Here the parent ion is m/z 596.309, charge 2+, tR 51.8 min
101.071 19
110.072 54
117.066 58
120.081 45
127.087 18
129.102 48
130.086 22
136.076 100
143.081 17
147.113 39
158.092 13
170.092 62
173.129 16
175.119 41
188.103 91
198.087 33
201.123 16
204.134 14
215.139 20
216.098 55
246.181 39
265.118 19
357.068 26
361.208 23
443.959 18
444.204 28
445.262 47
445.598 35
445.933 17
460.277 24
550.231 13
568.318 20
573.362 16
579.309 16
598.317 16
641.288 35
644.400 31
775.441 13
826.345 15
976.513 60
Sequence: [Carbamidomethyl]-SASNMAIVDVK (prob. 35%); or something else (prob. 65%)
Labelled peaks:
ion	m/z
y1	147.11
y2	246.18
y3	361.21
y4	460.28
y5	573.36
y6	644.40
y7	775.44
y9	976.51
b2	216.10
y1-H2O	129.10
y1-NH3	130.09
b2-H2O	198.09
a1	117.07
a2	188.10

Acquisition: The sample comes from Homo sapiens. Sample conditions: material: blood plasma; clinical group: intubated premature infant with lung injury. Proteins were cut into peptides with trypsin. These are HCD spectra acquired on Q Exactive.